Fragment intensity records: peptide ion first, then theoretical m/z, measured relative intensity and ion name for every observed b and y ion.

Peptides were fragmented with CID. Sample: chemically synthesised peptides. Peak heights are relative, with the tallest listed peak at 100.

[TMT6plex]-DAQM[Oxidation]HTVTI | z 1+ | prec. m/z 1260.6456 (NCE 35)
peak 416.2343 2 b2
peak 544.2928 11 b3
peak 691.3282 11 b4
peak 717.3600 2 y6
peak 828.3871 20 b5
peak 845.4186 2 y7
peak 916.4557 22 y8
peak 929.4348 28 b6
peak 1028.5033 100 b7
peak 1129.5509 43 b8

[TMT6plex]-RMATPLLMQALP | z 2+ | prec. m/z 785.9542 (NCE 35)
peak 559.2908 3 y5
peak 572.3326 1 b8++
peak 636.3619 17 b9++
peak 672.3749 79 y6
peak 689.3966 2 b4
peak 728.4225 100 b11++
peak 899.5334 2 b6
peak 1012.6175 2 b7
peak 1143.6580 2 b8
peak 1342.7537 3 b10
peak 1455.8378 1 b11

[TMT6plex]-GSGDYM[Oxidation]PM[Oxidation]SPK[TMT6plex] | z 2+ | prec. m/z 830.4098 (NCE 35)
peak 374.2237 2 b2
peak 376.2757 10 y1
peak 402.7280 1 y5++
peak 431.2452 5 b3
peak 473.3285 39 y2
peak 546.2721 100 b4
peak 560.3605 11 y3
peak 615.2908 1 y8++
peak 643.8016 4 y9++
peak 687.3176 4 y10++
peak 707.3959 5 y4
peak 709.3354 24 b5
peak 804.4487 52 y5
peak 856.3708 40 b6
peak 951.4841 7 y6
peak 1100.4590 7 b8
peak 1114.5474 37 y7
peak 1187.4911 12 b9
peak 1284.5438 2 b10
peak 1286.5958 2 y9

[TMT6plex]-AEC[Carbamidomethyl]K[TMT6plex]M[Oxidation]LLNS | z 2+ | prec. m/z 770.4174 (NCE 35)
peak 301.2073 7 b1
peak 430.2499 16 b2
peak 474.2729 9 b4++
peak 547.7906 15 b5++
peak 590.2806 15 b3
peak 604.3326 32 b6++
peak 660.8746 80 b7++
peak 717.8961 100 b8++
peak 947.5385 6 b4
peak 950.5542 2 y6
peak 1094.5739 1 b5
peak 1110.5848 10 y7
peak 1207.6580 1 b6
peak 1239.6274 7 y8
peak 1320.7419 8 b7

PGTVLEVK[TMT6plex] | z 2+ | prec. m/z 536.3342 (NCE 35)
peak 155.0815 1 b2
peak 256.1292 13 b3
peak 355.1976 23 b4
peak 359.2390 3 y4++
peak 376.2757 80 y1
peak 459.2971 2 y6++
peak 468.2816 33 b5
peak 475.3441 82 y2
peak 597.3243 32 b6
peak 604.3867 100 y3
peak 696.3926 28 b7
peak 717.4708 81 y4
peak 816.5392 12 y5
peak 917.5869 4 y6
peak 974.6083 2 y7

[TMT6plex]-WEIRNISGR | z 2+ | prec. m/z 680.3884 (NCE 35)
peak 232.1404 2 y2
peak 319.1725 4 y3
peak 407.7423 4 b4++
peak 408.2459 17 y7++
peak 416.2495 24 b1
peak 432.2565 9 y4
peak 464.7637 11 b5++
peak 472.7672 2 y8++
peak 521.3058 7 b6++
peak 545.2921 100 b2
peak 546.2994 52 y5
peak 564.8218 7 b7++
peak 593.3325 46 b8++
peak 658.3762 52 b3
peak 702.4006 4 y6
peak 814.4773 17 b4
peak 815.4846 54 y7
peak 928.5202 13 b5
peak 944.5272 7 y8
peak 1041.6042 7 b6
peak 1128.6364 4 b7
peak 1185.6577 37 b8

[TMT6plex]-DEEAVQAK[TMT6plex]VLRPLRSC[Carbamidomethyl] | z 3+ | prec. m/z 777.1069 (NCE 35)
peak 345.1971 33 b1
peak 422.1816 2 y3
peak 474.2397 24 b2
peak 500.7897 4 y8++
peak 603.2823 33 b3
peak 632.3185 35 y5
peak 665.3744 25 b8++
peak 674.3195 39 b4
peak 679.4186 10 y9++
peak 714.9372 33 y10++
peak 788.4196 4 y6
peak 828.5007 37 y12++
peak 849.5012 41 b11++
peak 864.0192 65 y13++
peak 898.0275 8 b12++
peak 901.4465 18 b6
peak 928.5405 57 y14++
peak 954.5696 20 b13++
peak 972.4836 10 b7
peak 993.0618 100 y15++
peak 1000.5720 6 y8
peak 1032.6201 16 b14++
peak 1076.1361 16 b15++
peak 1329.7415 2 b8
peak 1541.8939 2 b10

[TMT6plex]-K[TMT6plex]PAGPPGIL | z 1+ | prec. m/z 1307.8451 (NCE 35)
peak 496.3130 10 y5
peak 553.3344 4 y6
peak 587.4281 100 b1
peak 684.4809 4 b2
peak 721.4243 38 y8
peak 755.5180 25 b3
peak 812.5394 51 b4
peak 909.5922 4 b5
peak 1063.6664 13 b7
peak 1176.7505 58 b8

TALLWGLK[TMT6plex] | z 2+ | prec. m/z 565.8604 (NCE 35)
peak 173.0921 3 b2
peak 286.1761 20 b3
peak 366.7339 3 y4++
peak 376.2757 66 y1
peak 399.2602 20 b4
peak 423.2760 6 y5++
peak 479.8180 17 y6++
peak 489.3598 20 y2
peak 515.3365 3 y7++
peak 546.3813 100 y3
peak 585.3395 30 b5
peak 642.3610 11 b6
peak 732.4606 66 y4
peak 755.4450 31 b7
peak 845.5446 13 y5
peak 958.6287 2 y6